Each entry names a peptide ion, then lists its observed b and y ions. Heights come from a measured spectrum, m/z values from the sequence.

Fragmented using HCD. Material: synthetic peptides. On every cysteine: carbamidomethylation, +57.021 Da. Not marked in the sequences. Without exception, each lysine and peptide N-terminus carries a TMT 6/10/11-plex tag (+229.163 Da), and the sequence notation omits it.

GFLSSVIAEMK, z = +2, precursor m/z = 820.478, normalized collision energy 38
287.192 5 "b_1"
376.276 9 "y_1"
410.744 1 "y_5^2"
434.260 11 "b_2"
507.316 9 "y_2"
547.344 7 "b_3"
634.376 5 "b_4"
636.359 5 "y_3"
707.396 9 "y_4"
721.408 8 "b_5"
820.477 100 "b_6"
919.548 2 "y_6"
933.561 7 "b_7"
1004.598 4 "b_8"
1006.580 3 "y_7"
1093.612 4 "y_8"
1133.640 4 "b_9"
1206.697 1 "y_9"
1264.681 1 "b_10"
1353.765 1 "y_10"

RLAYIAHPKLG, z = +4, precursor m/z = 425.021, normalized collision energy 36
189.123 14 "y_2"
193.639 2 "b_1^2"
285.700 2 "b_3^2"
322.221 16 "y_4^2"
352.217 7 "b_7^3"
367.232 15 "b_4^2"
384.568 1 "b_8^3"
390.750 1 "y_5^2"
423.774 40 "b_5^2"
459.292 100 "b_6^2"
503.654 1 "b_9^3"
527.822 30 "b_7^2"
546.381 24 "y_3"
570.393 1 "b_3"
643.434 34 "y_4"
733.456 6 "b_4"
846.540 9 "b_5"
917.577 23 "b_6"

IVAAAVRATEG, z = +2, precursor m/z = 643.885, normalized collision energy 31
343.254 100 "b_1"
442.323 45 "b_2"
455.805 35 "b_7^2"
491.324 6 "b_8^2"
513.360 21 "b_3"
533.268 6 "y_5"
541.848 15 "b_9^2"
632.336 8 "y_6"
655.434 52 "b_5"
703.373 12 "y_7"
754.502 19 "b_6"
774.410 18 "y_8"
845.448 40 "y_9"
944.516 76 "y_10"

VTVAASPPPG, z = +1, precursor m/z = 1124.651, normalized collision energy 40
173.092 39 "y_2"
270.145 81 "y_3"
329.239 61 "b_1"
367.198 20 "y_4"
430.286 86 "b_2"
529.355 71 "b_3"
600.392 100 "b_4"
671.429 36 "b_5"
758.461 7 "b_6"

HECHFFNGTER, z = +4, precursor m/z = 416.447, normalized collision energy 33
175.119 34 "y_1"
184.118 8 "b_1^2"
203.108 3 "y_3^2"
248.639 2 "b_2^2"
265.125 5 "b_4^3"
304.162 41 "y_2"
314.148 2 "b_5^3"
328.655 8 "b_3^2"
367.229 21 "b_1"
397.184 100 "b_4^2"
401.185 3 "b_7^3"
405.209 16 "y_3"
462.231 34 "y_4"
470.718 25 "b_5^2"
496.272 23 "b_2"
544.253 3 "b_6^2"
576.274 21 "y_5"
629.785 2 "b_8^2"
656.302 43 "b_3"
723.342 3 "y_6"
793.361 13 "b_4"

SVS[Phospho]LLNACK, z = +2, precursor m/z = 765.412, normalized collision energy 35
317.202 100 "b_1"
376.276 79 "y_1"
416.271 71 "b_2"
536.306 56 "y_2"
583.269 2 "b_3"
607.344 52 "y_3"
696.353 3 "b_4"
721.386 87 "y_4"
809.437 6 "b_5"
834.471 48 "y_5"
923.480 4 "b_6"
947.555 29 "y_6"
994.517 2 "b_7"

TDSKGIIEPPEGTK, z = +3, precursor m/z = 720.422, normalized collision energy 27
331.218 2 "b_1"
376.276 4 "y_1"
380.724 8 "y_5^2"
429.250 70 "y_6^2"
445.771 2 "b_4^2"
446.245 10 "b_2"
474.282 3 "b_5^2"
477.323 2 "y_2"
493.771 1 "y_7^2"
530.824 21 "b_6^2"
534.345 9 "y_3"
587.366 27 "b_7^2"
651.887 100 "b_8^2"
663.387 3 "y_4"
700.414 19 "b_9^2"
760.440 11 "y_5"
813.461 4 "b_11^2"
857.493 37 "y_6"
986.536 4 "y_7"
1060.640 1 "b_6"
1099.620 2 "y_8"
1302.767 7 "b_8"

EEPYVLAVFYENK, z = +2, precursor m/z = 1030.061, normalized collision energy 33
359.213 43 "b_1"
376.276 22 "y_1"
488.255 100 "b_2"
490.319 33 "y_2"
585.308 7 "b_3"
619.361 16 "y_3"
748.371 18 "b_4"
782.425 16 "y_4"
847.440 25 "b_5"
929.493 25 "y_5"
960.524 17 "b_6"
1028.561 13 "y_6"
1031.561 19 "b_7"
1099.599 15 "y_7"
1130.630 13 "b_8"
1212.683 12 "y_8"
1277.698 4 "b_9"
1311.751 3 "y_9"
1440.761 1 "b_10"
1474.814 1 "y_10"
1569.804 1 "b_11"
1571.867 10 "y_11"